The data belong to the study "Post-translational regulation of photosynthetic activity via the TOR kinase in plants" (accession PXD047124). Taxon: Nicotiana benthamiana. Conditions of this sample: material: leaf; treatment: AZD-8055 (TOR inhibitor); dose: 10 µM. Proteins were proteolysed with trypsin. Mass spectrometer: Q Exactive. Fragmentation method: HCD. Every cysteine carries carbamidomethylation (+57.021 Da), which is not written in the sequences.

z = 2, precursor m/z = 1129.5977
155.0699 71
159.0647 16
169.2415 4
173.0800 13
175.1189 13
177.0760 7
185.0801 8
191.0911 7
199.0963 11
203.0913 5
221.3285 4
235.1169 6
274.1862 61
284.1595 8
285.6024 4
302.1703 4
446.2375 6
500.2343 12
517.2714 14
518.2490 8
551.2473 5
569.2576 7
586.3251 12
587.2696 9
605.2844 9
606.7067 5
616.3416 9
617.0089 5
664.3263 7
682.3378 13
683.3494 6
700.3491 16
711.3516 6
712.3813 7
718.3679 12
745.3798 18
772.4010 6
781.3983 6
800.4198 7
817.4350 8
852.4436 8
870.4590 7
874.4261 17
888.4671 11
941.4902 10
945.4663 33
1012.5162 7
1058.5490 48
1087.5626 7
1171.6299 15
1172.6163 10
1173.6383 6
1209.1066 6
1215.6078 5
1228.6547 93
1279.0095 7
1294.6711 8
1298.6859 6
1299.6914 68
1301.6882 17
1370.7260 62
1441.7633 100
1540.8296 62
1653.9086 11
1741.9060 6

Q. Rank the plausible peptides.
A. STLTDSLVAAAGIIAQ[+0.9840]EVAGDVR
Confidence in the match: very high

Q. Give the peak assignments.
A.
y15 1441.7633
y12 1228.6547
y13 1299.6914
y14 1370.7260
y16 1540.8296
y2 274.1862
y10 1058.5490
y9 945.4663
y7 745.3798
y8 874.4261
b7-18 700.3491
y11 1171.6299
y5 517.2714
y1 175.1189
b7 718.3679
y11(2+) 586.3251
b5-18 500.2343
b9 888.4671
y17 1653.9086
b10-18 941.4902
b6 605.2844
b6-18 587.2696
y6 616.3416
b3-18 284.1595
b8 817.4350
b5 518.2490
b12 1087.5626
y15-18(2+) 712.3813
b9-18 870.4590
b18 1741.9060
y4 446.2375
b3 302.1703

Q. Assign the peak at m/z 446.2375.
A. What appears at m/z 446.2375 is y4, namely the last 4 residues (GDVR), charge 1+.

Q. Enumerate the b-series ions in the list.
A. b3, b5, b6, b7, b8, b9, b12 and b18.

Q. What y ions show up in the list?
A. y1, y2, y4, y5, y6, y7, y8, y9, y10, y11, y12, y13, y14, y15, y16 and y17.